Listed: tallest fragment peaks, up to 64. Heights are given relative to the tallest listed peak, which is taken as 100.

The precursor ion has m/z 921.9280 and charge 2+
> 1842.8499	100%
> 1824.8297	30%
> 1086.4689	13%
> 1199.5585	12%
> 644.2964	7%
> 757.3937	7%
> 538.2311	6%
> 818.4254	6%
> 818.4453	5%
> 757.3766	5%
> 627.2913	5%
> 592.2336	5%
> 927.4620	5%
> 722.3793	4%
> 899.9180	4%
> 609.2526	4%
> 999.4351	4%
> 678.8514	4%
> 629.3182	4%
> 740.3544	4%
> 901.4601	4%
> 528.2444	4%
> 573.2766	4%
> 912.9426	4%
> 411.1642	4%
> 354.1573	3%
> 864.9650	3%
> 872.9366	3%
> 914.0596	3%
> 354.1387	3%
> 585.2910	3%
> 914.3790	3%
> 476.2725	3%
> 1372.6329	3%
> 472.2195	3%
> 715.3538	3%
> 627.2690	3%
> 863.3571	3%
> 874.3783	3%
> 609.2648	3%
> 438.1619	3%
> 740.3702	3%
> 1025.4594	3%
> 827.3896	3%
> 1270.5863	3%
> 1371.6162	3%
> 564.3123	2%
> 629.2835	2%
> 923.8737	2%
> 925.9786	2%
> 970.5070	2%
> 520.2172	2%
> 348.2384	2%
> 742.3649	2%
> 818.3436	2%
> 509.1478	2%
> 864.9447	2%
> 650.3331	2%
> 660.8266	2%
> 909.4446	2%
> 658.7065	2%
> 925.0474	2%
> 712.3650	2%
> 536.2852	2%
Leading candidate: QNQTTAIST[Phospho]PASSEISK, probability 99%
Modified residues: phosphorylation on T9
Precursor mass error: +0.3 ppm
Matched intensity: 54%
Cleavages seen: 8 of 16
Protein: E3 SUMO-protein ligase RanBP2 (RANBP2, P49792)
Stretches of unproven order: Q1-T4, P10-A11, E14-K17
What each peak is: {"y4": 476.27, "y6 +SS": 650.33, "y8 +PA": 818.43, "y9 +T[Phospho]": 999.44, "y10 +S": 1086.47, "y11 +I": 1199.56, "y12 +A": 1270.59, "y13 +T": 1371.62, "b4": 472.22, "b6 +TA": 644.30, "b7 +I": 757.38, "y9-H3PO4": 901.46, "y12-NH3++": 627.29, "b3-NH3": 354.14, "b6-NH3": 627.27, "b7-NH3": 740.35, "b8-NH3": 827.39, "b9-H3PO4": 927.46, "parent-H3PO4++": 872.94, "parent": 1842.85}

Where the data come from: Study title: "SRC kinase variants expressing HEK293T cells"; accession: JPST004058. In terms of species, the sample is from Homo sapiens. Recorded for this sample: strain: HEK293T; material: cell lysate; extract: TiO2 phosphopeptide enrichment. Cleaved with trypsin.